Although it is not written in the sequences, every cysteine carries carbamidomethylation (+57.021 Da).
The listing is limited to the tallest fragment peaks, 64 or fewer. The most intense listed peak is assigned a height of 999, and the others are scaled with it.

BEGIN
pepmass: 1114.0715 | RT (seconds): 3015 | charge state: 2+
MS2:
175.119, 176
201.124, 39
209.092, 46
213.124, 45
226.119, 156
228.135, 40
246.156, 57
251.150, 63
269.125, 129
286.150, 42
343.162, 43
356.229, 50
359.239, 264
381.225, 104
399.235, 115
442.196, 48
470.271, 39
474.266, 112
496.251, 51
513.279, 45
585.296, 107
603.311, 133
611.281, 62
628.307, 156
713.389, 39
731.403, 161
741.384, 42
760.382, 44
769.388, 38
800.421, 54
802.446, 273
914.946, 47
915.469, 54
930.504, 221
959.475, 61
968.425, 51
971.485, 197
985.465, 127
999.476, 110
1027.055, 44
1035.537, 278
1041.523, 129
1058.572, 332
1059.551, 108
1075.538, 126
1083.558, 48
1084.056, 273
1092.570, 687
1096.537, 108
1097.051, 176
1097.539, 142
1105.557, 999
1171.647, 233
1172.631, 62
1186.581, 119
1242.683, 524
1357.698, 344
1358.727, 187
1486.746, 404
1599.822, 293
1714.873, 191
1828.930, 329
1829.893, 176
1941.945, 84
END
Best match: (carb)-NKLNDLEDALQQAKEDLAR
Match confidence: 0.60
Also possible: NK(carb)LNDLEDALQQAKEDLAR, probability 0.30
Localization is not certain.
Protein match: Keratin, type II cytoskeletal 1 (KRT1, P04264); Protein positions: 442-460
Fragment matches for the leading candidate:
175.12  y1
228.14  internal LN
246.16  y2
269.13  b2-NH3
286.15  b2
343.16  internal LND
356.23  internal KLN
359.24  y3
381.23  b3-H2O
399.24  b3
474.27  y4
496.25  b4-NH3
513.28  b4
585.30  b10^2
603.31  y5
611.28  b5-NH3
628.31  b5
713.39  y6-H2O
731.40  y6
741.38  b6
800.42  y14^2
802.45  y7
914.95  y16^2
930.50  y8
968.43  b8-NH3
971.49  y17^2
985.47  b8
1035.54  y18^2
1041.52  y9-NH3
1058.57  y9
1105.56  precursor-NH3^2
1171.65  y10
1242.68  y11
1357.70  y12
1486.75  y13
1599.82  y14
1714.87  y15
1828.93  y16

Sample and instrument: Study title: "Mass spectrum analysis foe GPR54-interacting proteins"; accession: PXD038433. Taxon: Mus musculus. Sample conditions: strain: RAW264.7; material: macrophage cell line whole-cell lysate; time: 20 minutes; extract: anti-Gpr54 immunoprecipitation, on-bead tryptic digest. Digestion was done with trypsin. Spectra from Q Exactive, fragmentation method HCD.